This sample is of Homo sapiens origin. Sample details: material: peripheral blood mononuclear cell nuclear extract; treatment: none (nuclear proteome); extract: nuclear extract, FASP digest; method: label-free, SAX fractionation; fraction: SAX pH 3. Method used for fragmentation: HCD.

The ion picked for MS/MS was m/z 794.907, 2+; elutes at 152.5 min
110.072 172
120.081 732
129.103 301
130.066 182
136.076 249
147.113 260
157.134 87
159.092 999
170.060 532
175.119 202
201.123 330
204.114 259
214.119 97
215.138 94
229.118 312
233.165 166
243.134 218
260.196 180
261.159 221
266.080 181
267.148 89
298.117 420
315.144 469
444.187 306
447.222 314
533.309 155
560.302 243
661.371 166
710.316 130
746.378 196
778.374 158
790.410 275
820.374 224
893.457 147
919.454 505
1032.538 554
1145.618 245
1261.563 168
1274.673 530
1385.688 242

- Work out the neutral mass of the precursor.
  1587.799 Da. Working: subtract the proton mass 1.00728 from the m/z, then multiply by 2.

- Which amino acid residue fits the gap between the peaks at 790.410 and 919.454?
  The residue matching the gap of 129.044 is glutamate (E), residue mass 129.043.

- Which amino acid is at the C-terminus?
  It is lysine (K).

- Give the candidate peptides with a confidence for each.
  WQELLEEQC(cam)LLK (99%)

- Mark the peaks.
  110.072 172 unassigned
120.081 732 unassigned
129.103 301 y1-H2O
130.066 182 unassigned
136.076 249 unassigned
147.113 260 y1
157.134 87 unassigned
159.092 999 Imm-W
170.060 532 unassigned
175.119 202 unassigned
201.123 330 unassigned
204.114 259 unassigned
214.119 97 unassigned
215.138 94 internal EL-CO
229.118 312 unassigned
233.165 166 unassigned
243.134 218 internal EL
260.196 180 y2
261.159 221 unassigned
266.080 181 unassigned
267.148 89 unassigned
298.117 420 b2-NH3
315.144 469 b2
444.187 306 b3
447.222 314 unassigned
533.309 155 y4
560.302 243 unassigned
661.371 166 y5
710.316 130 unassigned
746.378 196 unassigned
778.374 158 unassigned
790.410 275 y6
820.374 224 unassigned
893.457 147 unassigned
919.454 505 y7
1032.538 554 y8
1145.618 245 y9
1261.563 168 unassigned
1274.673 530 y10
1385.688 242 y11-NH3

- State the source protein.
  Utrophin (UTRN, P46939), residues 531 to 542.